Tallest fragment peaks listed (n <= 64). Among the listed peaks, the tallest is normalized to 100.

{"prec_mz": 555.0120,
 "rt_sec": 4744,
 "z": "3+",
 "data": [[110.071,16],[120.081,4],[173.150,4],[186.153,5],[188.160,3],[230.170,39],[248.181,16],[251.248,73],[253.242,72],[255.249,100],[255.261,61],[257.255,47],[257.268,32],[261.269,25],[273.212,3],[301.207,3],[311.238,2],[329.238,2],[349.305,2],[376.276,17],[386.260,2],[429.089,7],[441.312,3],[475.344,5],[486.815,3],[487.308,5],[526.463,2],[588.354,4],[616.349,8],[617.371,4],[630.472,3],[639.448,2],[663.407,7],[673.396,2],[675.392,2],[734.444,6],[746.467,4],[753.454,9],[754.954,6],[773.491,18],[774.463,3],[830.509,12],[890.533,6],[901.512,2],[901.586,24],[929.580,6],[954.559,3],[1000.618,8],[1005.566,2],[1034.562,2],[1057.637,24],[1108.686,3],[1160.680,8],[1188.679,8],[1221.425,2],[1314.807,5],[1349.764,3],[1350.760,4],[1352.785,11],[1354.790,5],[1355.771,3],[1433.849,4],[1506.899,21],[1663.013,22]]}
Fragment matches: 376.276 y(1); 475.344 y(2); 663.407 y(4); 734.444 y(5); 890.533 y(7); 1005.566 y(8); 301.207 b(1); 773.491 b(3); 830.509 b(4); 929.580 b(5); 1000.618 b(6); 1057.637 b(7); 1188.679 b(8); 673.396 y(9)-NH3²⁺; 273.212 a(1); 630.472 a(2); 901.586 a(5); 1160.680 a(8); 1663.013 precursor; 230.170 whole tag
Hits:
1. (+229.16)-AK(+229.16)DGVAGMVK(+229.16) (99%)
Calculated mass: 1662.0107 Da
Share of listed intensity explained: 27%
Species: Cyprinodon variegatus
Measured neutral mass: 1662.014 Da

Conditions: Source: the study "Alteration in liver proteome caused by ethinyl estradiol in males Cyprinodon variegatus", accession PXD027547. Taxonomy: Cyprinodon variegatus. Recorded for this sample: run type: fraction series; material: liver; sex: male; TMT mix: 5 ethinyl estradiol 100 ng/L pools and 5 solvent control (DMSO) pools; time: 7 days exposure. The protease used was trypsin. Instrument for these spectra: LTQ Orbitrap Elite.